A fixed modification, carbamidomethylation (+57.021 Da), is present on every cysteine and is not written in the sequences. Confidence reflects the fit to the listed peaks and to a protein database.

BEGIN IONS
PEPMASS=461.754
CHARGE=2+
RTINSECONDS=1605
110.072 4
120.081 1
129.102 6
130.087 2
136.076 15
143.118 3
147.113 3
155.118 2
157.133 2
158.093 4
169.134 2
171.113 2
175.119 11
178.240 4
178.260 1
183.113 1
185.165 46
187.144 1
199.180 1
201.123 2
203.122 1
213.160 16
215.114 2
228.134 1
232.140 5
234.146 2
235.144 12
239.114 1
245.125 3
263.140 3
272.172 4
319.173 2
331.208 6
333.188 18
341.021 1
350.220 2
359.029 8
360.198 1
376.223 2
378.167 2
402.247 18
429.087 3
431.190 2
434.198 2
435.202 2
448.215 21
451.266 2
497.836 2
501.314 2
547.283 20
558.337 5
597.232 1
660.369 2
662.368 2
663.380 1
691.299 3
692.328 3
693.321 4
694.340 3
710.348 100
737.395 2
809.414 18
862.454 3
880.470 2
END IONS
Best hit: IVYVDASR (50%); alternatively LVYVDASR (50%)
The sequence fits with Ile and with Leu.
Observed mass: 921.493 Da
Peak labels (first sequence): 175.119 y1; 333.188 y3; 448.215 y4; 547.283 y5; 710.348 y6; 809.414 y7; 213.160 b2; 376.223 b3; 158.093 y1-NH3; 245.125 y2-NH3; 431.190 y4-NH3; 693.321 y6-NH3; 185.165 a2; 235.144 int(VY-CO); 263.140 int(VY); 378.167 int(YVD); 136.076 Y immonium

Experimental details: Taxon: Moorella thermoacetica ATCC 39073. Conditions of this sample: strain: ATCC 39073. Peptides were produced with trypsin as the protease. For these measurements the instrument was Orbitrap Fusion Lumos and fragmentation was done by HCD.